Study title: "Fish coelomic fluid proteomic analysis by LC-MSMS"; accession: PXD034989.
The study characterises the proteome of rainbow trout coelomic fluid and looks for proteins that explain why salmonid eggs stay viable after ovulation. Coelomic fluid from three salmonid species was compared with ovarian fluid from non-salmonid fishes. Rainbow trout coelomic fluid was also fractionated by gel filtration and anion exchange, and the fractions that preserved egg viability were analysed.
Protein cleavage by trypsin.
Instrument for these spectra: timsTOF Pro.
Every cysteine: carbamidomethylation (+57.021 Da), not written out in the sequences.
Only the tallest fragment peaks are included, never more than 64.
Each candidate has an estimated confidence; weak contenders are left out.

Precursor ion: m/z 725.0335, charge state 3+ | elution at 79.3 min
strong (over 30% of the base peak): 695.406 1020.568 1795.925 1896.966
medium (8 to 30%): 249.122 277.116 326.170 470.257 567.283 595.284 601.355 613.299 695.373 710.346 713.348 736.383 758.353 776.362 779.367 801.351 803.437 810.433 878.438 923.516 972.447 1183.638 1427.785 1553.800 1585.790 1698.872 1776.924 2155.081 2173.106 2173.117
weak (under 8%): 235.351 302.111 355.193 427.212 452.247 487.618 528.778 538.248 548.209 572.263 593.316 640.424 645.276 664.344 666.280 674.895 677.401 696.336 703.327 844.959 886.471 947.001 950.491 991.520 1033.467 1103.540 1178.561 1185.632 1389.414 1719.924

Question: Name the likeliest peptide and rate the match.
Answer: FETPLDWTYPLDPKPEPK (99%)

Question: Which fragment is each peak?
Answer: a2 (249.122); b2 (277.116); internal-DW (302.111); internal-PLD (326.170); y3-18 (355.193); y4-18 (452.247); y4 (470.257); internal-PLDWT (613.299); y6-18 (677.401); y6 (695.406); b6 (703.327); internal-PLDWTY (776.362); y7 (810.433); y8 (923.516); b8-18 (972.447); y9 (1020.568); y10 (1183.638); y13 (1585.790); y14 (1698.872); y15 (1795.925); y16 (1896.966)

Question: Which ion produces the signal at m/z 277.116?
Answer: mz=277.116; ion=b2; description=the first 2 residues (FE), charge 1+

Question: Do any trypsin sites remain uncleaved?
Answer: No.

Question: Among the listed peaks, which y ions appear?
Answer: y4, y6, y7, y8, y9, y10, y13, y14, y15 and y16.